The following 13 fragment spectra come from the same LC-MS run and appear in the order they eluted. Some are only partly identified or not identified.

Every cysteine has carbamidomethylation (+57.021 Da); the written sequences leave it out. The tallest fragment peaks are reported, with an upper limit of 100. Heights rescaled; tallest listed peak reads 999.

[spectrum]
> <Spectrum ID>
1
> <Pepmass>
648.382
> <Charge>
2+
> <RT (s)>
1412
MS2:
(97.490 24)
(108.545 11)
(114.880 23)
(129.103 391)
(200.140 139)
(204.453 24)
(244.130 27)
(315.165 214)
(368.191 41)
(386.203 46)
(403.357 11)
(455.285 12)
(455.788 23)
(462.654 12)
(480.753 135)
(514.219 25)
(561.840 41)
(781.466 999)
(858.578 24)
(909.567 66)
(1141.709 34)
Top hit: ATAAAKPAAKPAAR isolated at M+1
Probability correct: 65%
Alternatives: TAAAAKPAAKPAAR isolated at M+1 25%
The evidence is split between these peptides.
Fragment annotation for the first candidate:
m/z 781.47: y8
m/z 909.57: y9
m/z 455.29: y9^2
m/z 561.84: y12^2
m/z 244.13: b3
m/z 315.17: b4
m/z 386.20: b5
m/z 368.19: b5-H2O
m/z 200.14: int AK
m/z 455.79: y9^2 isotope

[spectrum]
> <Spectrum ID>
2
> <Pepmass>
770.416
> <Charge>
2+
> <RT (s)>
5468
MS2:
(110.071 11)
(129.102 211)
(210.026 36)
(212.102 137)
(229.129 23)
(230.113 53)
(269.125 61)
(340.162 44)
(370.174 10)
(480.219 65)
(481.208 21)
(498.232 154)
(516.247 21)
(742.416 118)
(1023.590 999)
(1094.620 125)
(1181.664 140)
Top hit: AGTQSAPAIQATVARP isolated at M+1
Probability correct: 90%
Share of listed intensity explained: 80%; Bond coverage: 5 of 15; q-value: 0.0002; Organism: Pseudomonas putida
Fragment annotation:
m/z 742.42: y7
m/z 1023.59: y10
m/z 1094.62: y11
m/z 1181.66: y12
m/z 230.11: b3
m/z 516.25: b6
m/z 212.10: b3-H2O
m/z 340.16: b4-H2O
m/z 498.23: b6-H2O

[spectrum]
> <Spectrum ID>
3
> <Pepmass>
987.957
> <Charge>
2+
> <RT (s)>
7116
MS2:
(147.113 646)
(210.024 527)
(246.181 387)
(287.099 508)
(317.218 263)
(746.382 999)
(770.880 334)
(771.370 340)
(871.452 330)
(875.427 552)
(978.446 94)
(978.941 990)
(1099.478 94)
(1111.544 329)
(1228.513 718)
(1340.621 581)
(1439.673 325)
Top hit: DNGFTVNDHVEPNMSAVK isolated at M+1
Probability correct: 99%
Share of listed intensity explained: 85%; Bond coverage: 10 of 17; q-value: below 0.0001; Organism: Pseudomonas putida
Fragment annotation:
m/z 147.11: y1
m/z 246.18: y2
m/z 317.22: y3
m/z 746.38: y7
m/z 875.43: y8
m/z 1111.54: y10
m/z 1340.62: y12
m/z 1439.67: y13
m/z 770.88: y14^2
m/z 287.10: b3
m/z 1099.48: b10
m/z 1228.51: b11
m/z 978.45: prec-H2O^2
m/z 978.94: prec-NH3^2

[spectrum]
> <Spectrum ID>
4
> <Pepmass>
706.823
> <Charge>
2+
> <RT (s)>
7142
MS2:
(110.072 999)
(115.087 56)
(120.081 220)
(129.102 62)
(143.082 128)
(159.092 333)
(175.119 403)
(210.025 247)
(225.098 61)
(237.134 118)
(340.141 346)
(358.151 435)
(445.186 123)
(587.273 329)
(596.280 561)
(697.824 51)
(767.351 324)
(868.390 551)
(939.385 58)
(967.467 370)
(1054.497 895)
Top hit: GYHSVTGSFWDR isolated at M+1
Probability correct: 99%
Share of listed intensity explained: 89%; Bond coverage: 6 of 11; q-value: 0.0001; Organism: Pseudomonas putida
Fragment annotation:
m/z 175.12: y1
m/z 767.35: y6
m/z 868.39: y7
m/z 967.47: y8
m/z 1054.50: y9
m/z 596.28: y10^2
m/z 358.15: b3
m/z 445.19: b4
m/z 587.27: y10-H2O^2
m/z 340.14: b3-H2O
m/z 225.10: int HS
m/z 110.07: H immonium
m/z 120.08: F immonium
m/z 159.09: W immonium

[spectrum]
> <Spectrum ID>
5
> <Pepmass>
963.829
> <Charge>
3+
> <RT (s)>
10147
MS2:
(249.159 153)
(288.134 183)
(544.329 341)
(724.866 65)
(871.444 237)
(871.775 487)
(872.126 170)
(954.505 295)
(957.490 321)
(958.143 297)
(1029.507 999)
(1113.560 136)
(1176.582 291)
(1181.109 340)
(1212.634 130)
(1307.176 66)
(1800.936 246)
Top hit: YIGGHGTSIGGIVIDSGKFPWAENKER isolated at M+1
Probability correct: 60%
Fragment annotation:
m/z 1029.51: y8
m/z 1176.58: y9
m/z 724.87: y12^2
m/z 1181.11: y22^2
m/z 871.44: y25^3
m/z 1113.56: b12
m/z 1212.63: b13
m/z 249.16: a2
m/z 957.49: prec-H2O^3
m/z 871.78: y25^3 isotope

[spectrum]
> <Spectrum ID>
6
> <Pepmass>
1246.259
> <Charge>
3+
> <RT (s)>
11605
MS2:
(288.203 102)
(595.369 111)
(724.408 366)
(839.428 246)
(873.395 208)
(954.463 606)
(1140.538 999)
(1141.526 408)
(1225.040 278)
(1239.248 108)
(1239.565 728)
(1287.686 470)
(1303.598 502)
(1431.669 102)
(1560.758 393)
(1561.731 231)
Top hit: LAIKEDVNQYIASDLSNDGQEQYWDDEGHLLR isolated at M+2
Probability correct: 75%
Alternatives: LAIKEDVNQYIASDLSN[Deamidated]DGQEQYWDDEGHLLR isolated at M+1 10%
Either deamidation, or the instrument picked a heavier isotope.
Organism: Pseudomonas putida
Fragment annotation for the first candidate:
m/z 288.20: y2
m/z 595.37: y5
m/z 724.41: y6
m/z 839.43: y7
m/z 954.46: y8
m/z 1140.54: y9
m/z 1303.60: y10
m/z 1431.67: y11
m/z 873.40: y14^2
m/z 1287.69: b11
m/z 1239.57: prec-H2O^3

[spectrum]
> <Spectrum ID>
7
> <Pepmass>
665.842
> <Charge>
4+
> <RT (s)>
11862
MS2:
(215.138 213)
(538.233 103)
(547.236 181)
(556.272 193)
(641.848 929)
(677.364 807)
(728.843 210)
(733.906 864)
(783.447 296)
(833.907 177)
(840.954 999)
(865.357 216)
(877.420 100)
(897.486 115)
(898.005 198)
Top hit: QQHPDCVIDVLAPEWSRPILER isolated at M+2
Probability correct: 90%
Share of listed intensity explained: 84%; Bond coverage: 6 of 21; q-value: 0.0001; Organism: Pseudomonas putida
Fragment annotation:
m/z 641.85: y10^2
m/z 677.36: y11^2
m/z 733.91: y12^2
m/z 783.45: y13^2
m/z 840.95: y14^2
m/z 897.49: y15^2
m/z 865.36: b7
m/z 547.24: b9^2
m/z 538.23: b9-H2O^2
m/z 728.84: b13-NH3^2

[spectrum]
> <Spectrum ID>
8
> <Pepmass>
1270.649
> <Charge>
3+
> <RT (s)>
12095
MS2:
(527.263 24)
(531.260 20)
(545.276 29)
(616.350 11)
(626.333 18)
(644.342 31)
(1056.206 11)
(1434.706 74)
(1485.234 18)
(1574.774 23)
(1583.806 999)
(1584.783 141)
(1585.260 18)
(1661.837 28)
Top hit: TMIAAGVPVTPGTEGNVADIHEALSEGDRIGYPVMLK isolated at M+1
Probability correct: 55%
Fragment annotation:
m/z 1434.71: y27^2
m/z 1485.23: y28^2
m/z 545.28: b6
m/z 644.34: b7
m/z 1574.77: y30-NH3^2
m/z 527.26: b6-H2O
m/z 626.33: b7-H2O
m/z 616.35: a7

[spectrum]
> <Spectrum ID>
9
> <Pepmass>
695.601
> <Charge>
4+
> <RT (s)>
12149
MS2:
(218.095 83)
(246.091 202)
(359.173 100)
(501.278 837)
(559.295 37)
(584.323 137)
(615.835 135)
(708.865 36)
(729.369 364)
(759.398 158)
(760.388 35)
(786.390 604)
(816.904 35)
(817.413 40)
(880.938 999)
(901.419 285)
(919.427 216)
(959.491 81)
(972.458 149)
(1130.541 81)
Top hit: KCPVVYDGVGADTWLTSLDCLRPR isolated at M+1
Probability correct: 90%
Share of listed intensity explained: 52%; Bond coverage: 8 of 23; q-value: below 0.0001; Organism: Pseudomonas putida
Fragment annotation:
m/z 559.30: y9^2
m/z 615.84: y10^2
m/z 708.87: y11^2
m/z 759.40: y12^2
m/z 816.90: y13^2
m/z 880.94: y15^2
m/z 584.32: b5
m/z 919.43: b8
m/z 729.37: b6-H2O
m/z 901.42: b8-H2O

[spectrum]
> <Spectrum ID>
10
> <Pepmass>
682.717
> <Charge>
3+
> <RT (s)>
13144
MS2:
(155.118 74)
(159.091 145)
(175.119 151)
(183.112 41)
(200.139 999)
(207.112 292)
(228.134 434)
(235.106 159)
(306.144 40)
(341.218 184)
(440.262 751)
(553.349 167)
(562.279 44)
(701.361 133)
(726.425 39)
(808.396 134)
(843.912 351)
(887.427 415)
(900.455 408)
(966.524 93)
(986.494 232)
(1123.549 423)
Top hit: ITPHWALFLGDQLIPPAR isolated at M+1
Probability correct: 60%
Fragment annotation:
m/z 175.12: y1
m/z 440.26: y4
m/z 553.35: y5
m/z 966.52: b8
m/z 159.09: W immonium

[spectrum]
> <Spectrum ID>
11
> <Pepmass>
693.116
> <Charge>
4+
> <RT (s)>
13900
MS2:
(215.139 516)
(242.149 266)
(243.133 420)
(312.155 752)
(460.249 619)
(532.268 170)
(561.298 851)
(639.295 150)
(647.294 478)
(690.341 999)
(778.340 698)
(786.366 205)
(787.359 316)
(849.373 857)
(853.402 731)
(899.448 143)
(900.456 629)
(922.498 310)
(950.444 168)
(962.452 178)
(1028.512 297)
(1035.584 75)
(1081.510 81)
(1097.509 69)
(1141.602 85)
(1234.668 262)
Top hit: IAIMHLGWIAQIGSPVDIYETPTSR isolated at M+1
Probability correct: 85%
Share of listed intensity explained: 45%; Bond coverage: 8 of 24; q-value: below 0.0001; Organism: Pseudomonas putida
Fragment annotation:
m/z 460.25: y4
m/z 561.30: y5
m/z 690.34: y6
m/z 853.40: y7
m/z 1081.51: y9
m/z 922.50: b8
m/z 1035.58: b9
m/z 1234.67: b11
m/z 312.16: int PVD

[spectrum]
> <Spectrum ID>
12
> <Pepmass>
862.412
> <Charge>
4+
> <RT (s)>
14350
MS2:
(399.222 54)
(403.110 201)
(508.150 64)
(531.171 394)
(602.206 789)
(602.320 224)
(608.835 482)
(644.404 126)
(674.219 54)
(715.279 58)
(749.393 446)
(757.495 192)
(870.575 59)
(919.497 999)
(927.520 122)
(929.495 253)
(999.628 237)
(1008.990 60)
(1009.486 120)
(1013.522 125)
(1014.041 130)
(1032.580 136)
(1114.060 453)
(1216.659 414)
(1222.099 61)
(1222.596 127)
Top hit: CMQQALATVDTPIDYLN[Deamidated]THGTSTPVGDVAEIK
Probability correct: 35%
Alternatives: CMQQALATVDTPIDYLNTHGTSTPVGDVAEIK isolated at M+1 15%
Either deamidation, or the instrument picked a heavier isotope.
Fragment annotation for the first candidate:
m/z 927.52: y9
m/z 1216.66: y12
m/z 608.84: y12^2
m/z 1009.49: y19^2
m/z 1222.60: y23^2
m/z 403.11: b3-NH3
m/z 531.17: b4-NH3
m/z 602.21: b5-NH3
m/z 715.28: b6-NH3
m/z 602.32: int PIDYL

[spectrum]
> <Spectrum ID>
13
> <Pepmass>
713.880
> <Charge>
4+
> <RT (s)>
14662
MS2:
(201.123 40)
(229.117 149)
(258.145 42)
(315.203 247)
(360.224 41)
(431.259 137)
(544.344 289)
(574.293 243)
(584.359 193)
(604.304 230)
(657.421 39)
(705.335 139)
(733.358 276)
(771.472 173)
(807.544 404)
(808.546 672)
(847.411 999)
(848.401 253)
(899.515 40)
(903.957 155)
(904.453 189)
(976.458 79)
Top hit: VSAVLQHVHSN[Deamidated]YEIDLFQNLLAAAAK
Probability correct: 55%
Alternatives: VSAVLQ[Deamidated]HVHSNYEIDLFQNLLAAAAK 30%
The site of the modification is ambiguous.
Organism: Pseudomonas putida
Fragment annotation for the first candidate:
m/z 360.22: y4
m/z 431.26: y5
m/z 544.34: y6
m/z 657.42: y7
m/z 771.47: y8
m/z 899.52: y9
m/z 258.15: b3
m/z 733.36: b13^2
m/z 847.41: b15^2
m/z 903.96: b16^2
m/z 201.12: y2-NH3
m/z 229.12: int ID
m/z 904.45: b16^2 isotope

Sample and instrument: The biological material was derived from Pseudomonas putida KT2440. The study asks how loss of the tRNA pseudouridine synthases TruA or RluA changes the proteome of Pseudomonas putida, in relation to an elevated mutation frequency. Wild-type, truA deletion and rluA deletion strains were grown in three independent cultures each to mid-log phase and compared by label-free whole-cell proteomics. The protein sample was treated with trypsin for digestion. Spectrometer: LTQ Orbitrap XL.